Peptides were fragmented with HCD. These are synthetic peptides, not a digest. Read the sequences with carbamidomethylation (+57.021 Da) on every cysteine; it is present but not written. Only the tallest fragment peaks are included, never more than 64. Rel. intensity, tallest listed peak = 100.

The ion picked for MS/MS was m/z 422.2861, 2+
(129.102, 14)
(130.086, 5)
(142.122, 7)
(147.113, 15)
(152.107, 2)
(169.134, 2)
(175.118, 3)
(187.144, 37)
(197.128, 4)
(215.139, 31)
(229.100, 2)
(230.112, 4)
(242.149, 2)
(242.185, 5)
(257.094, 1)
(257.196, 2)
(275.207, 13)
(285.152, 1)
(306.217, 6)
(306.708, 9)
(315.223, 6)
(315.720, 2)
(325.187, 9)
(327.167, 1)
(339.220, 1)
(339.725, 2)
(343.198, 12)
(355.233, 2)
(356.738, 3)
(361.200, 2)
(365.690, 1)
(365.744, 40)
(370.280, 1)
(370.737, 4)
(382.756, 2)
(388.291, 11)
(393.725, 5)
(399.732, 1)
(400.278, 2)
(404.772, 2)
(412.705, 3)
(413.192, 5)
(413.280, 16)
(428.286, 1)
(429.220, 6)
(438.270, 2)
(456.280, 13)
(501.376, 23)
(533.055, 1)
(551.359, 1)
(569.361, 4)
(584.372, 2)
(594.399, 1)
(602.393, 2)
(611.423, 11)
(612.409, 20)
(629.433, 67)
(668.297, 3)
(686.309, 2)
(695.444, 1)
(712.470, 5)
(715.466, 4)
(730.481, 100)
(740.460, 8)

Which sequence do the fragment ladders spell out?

Converting the precursor at m/z 422.2861 (2+) to neutral mass gives 842.558 Da.

y series, read from the C-terminus, beginning at water plus a proton (19.018):
y1 147.113: +128.095 = K
y2 275.207: +128.094 = K
y3 388.291: +113.084 = L/I
y4 501.376: +113.085 = L/I
y5 629.433: +128.057 = Q
y6 730.481: +101.048 = T
Between the last y ion and the whole peptide (MH+): 113.08 = L/I

b series | from N-terminus | start H+ (1.007):
b2 215.139: +214.132 = a gap consistent with L/I + T
b3 343.198: +128.059 = Q
b4 456.280: +113.082 = L/I
b5 569.361: +113.081 = L/I
From the last b ion to the whole peptide (MH+, less water): 256.19 = a gap consistent with K + K

The assignment is ITQLLKK, and calculation gives its mass as 842.559 Da. The mass differences alone cannot distinguish L from I.

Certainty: 0.99
Fragment annotation: 129.10 is y1-H2O; 130.09 is y1-NH3; 147.11 is y1; 187.14 is a2; 197.13 is b2-H2O; 215.14 is b2; 230.11 is internal TQ; 242.15 is internal QL; 242.19 is internal LK; 257.20 is y2-H2O; 275.21 is y2; 306.71 is y5-NH3^2; 315.22 is y5^2; 325.19 is b3-H2O; 343.20 is b3; 355.23 is internal QLL; 356.74 is y6-H2O^2; 365.74 is y6^2; 370.28 is y3-H2O; 388.29 is y3; 413.28 is prec-H2O^2; 428.29 is a4; 438.27 is b4-H2O; 456.28 is b4; 501.38 is y4; 551.36 is b5-H2O; 569.36 is b5; 612.41 is y5-NH3; 629.43 is y5; 712.47 is y6-H2O; 730.48 is y6